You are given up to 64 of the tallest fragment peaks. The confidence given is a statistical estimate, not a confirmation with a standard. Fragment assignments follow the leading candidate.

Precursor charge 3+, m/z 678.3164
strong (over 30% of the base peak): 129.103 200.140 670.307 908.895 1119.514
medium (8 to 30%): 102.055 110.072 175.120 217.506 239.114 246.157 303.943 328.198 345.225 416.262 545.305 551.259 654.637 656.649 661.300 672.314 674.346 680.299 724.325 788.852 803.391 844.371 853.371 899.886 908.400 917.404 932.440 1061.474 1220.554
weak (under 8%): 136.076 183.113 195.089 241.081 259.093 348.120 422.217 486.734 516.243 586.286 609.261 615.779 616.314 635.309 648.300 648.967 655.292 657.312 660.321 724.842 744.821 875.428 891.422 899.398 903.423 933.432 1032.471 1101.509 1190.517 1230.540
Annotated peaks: y1 +R (175.120); y2 +A (246.157); y3 +V (345.225); y4 +A (416.262); y5 +E (545.305); y6 +E (674.346); y7 +E (803.391); y8 +E (932.440); y9 +E (1061.474); y10 +E (1190.517); y12²⁺ +KE (724.325); y13²⁺ +E (788.852); y14²⁺ +E (853.371); y15²⁺ +Q (917.404); y16³⁺ +K (654.637); b2 +AK (200.140); b3 +Q (328.198); b5 +EE (586.286); b7²⁺ +KE (422.217); b8²⁺ +E (486.734); b9 +E (1101.509); b9²⁺ (551.259); b10 +E (1230.540); b10²⁺ (615.779); b11²⁺ +E (680.299); b12²⁺ +E (744.821); y14-H2O²⁺ (844.371); y15-H2O²⁺ (908.400); y15-NH3²⁺ (908.895); b2-NH3 (183.113); precursor-H2O³⁺ (672.314); int(EE-H2O) (241.081); int(EE) (259.093); immonium E (102.055)
Best hit: AKQEEKEEEEEEEAVAR
P(correct): 99%
Monoisotopic mass: 2031.9233 Da
Precursor mass error: +2.0 ppm
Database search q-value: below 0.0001
Organism: Mus musculus
Stretches of unproven order: K6-E7

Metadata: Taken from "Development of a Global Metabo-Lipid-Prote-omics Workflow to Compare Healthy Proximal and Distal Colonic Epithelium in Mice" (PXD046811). The sample originates from Mus musculus. The sample: genotype: wild type; health: healthy. The protease here was trypsin. Acquisition details: instrument Q Exactive HF-X, fragmentation HCD.